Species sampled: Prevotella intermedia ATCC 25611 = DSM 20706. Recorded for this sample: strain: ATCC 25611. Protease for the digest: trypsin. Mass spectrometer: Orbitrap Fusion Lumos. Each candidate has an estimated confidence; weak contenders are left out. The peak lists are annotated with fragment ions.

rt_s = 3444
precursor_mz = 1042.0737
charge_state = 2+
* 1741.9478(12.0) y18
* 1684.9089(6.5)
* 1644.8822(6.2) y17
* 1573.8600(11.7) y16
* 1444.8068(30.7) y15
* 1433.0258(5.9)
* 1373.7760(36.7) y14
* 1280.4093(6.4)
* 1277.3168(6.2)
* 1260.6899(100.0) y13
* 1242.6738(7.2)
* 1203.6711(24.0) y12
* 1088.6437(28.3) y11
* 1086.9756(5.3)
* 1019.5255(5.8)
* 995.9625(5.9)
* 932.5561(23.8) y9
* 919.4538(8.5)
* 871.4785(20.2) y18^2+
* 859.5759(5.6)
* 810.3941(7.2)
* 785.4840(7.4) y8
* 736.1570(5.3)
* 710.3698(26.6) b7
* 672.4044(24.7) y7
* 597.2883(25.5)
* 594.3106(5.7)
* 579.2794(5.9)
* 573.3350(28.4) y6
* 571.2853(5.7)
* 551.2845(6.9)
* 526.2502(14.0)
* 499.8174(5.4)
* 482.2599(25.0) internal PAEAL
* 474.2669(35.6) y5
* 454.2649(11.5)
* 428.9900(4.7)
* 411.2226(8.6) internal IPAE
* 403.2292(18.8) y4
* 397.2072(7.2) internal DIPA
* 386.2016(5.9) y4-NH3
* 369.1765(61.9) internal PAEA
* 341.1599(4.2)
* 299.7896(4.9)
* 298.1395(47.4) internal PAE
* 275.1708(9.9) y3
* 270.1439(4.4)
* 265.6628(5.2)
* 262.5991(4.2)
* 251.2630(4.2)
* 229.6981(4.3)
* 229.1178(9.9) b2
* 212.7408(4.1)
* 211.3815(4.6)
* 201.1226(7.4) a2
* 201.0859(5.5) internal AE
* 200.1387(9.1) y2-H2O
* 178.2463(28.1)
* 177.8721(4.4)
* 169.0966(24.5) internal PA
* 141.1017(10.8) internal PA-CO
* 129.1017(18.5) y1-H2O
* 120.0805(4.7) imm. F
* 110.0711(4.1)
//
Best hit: IDIPAEALGN[Deamidated]GVFIVVAQGAK
Match confidence: 99%
Not ruled out: none in contention
Modifications: deamidation on N10
Calculated monoisotopic mass: 2082.1361 Da
Precursor mass error: -1.6 ppm
Neutral mass: 2082.133 Da